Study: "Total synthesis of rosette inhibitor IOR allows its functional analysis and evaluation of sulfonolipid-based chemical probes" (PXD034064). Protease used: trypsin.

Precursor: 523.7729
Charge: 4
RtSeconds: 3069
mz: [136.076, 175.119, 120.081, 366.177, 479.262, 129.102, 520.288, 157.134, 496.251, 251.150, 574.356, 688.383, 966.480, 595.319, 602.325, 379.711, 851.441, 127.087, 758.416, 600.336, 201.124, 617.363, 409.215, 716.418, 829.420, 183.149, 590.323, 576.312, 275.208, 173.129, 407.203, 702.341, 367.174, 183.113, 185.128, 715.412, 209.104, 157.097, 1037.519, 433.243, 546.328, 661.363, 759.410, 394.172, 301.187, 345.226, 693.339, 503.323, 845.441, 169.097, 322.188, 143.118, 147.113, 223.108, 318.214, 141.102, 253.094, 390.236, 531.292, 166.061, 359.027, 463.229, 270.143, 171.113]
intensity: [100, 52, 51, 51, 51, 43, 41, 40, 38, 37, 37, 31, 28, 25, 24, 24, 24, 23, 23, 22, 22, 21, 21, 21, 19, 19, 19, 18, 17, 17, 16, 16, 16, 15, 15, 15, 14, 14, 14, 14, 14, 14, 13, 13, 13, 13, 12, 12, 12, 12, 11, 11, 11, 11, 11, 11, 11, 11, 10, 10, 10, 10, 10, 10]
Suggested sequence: LHDIPIAGTHAHSFVSSFR [0.99]
Molecular formula: C95H142N28O26
Theoretical neutral mass: 2091.0650 Da
Precursor error: -1.2 ppm
Intensity explained: 34%
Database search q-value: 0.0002
Protein's organism: Salpingoeca rosetta
Observed mass: 2091.062 Da
Order not fixed by the main ion series: L1-H2, A7-H10, S13-F14
Annotation: immonium F at 120.081, y1 at 175.119, b2 at 251.150, y2 at 322.188, b3 at 366.177, internal-AGTH at 367.174, y3 at 409.215, internal-HDIP at 463.229, b4 at 479.262, y4 at 496.251, b5 at 576.312, y5 at 595.319, y13-H2O^2 at 693.339, y13^2 at 702.341, y7 at 829.420, y8 at 966.480, y9 at 1037.519